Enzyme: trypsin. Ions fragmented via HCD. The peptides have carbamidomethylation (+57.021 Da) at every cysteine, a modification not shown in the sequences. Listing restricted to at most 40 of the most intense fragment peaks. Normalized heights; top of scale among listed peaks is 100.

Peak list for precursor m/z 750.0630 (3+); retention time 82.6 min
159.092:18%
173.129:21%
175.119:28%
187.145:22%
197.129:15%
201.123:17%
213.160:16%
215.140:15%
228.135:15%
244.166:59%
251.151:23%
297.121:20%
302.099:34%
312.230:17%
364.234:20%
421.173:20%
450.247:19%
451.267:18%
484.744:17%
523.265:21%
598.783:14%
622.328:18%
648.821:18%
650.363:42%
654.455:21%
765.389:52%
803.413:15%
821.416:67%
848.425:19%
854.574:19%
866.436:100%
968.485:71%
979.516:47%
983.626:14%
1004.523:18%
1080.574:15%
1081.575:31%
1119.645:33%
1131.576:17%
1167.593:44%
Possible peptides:
  LHISPDSAFLSTLTDSIFQR, 0.99
Modifications: none
Formula: C101H158N26O32
Matched intensity: 67%
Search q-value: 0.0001
Measured neutral mass: 2247.167 Da
Residues the ladder does not order: L1-H2, P5-A8, S16-I17, F18-Q19
Peak labels: 173.129 (int(IS-CO)); 175.119 (y1); 187.145 (int(TL-CO)); 197.129 (int(TL-H2O)); 201.123 (int(IS)); 215.140 (int(TL)); 251.151 (b2); 364.234 (b3); 421.173 (int(DSAF)); 450.247 (y3); 451.267 (b4); 484.744 (b9²⁺); 650.363 (y5); 765.389 (y6); 803.413 (b8-H2O); 821.416 (b8); 848.425 (y7-H2O); 866.436 (y7); 968.485 (b9); 979.516 (y8); 1080.574 (y9); 1081.575 (b10); 1167.593 (y10)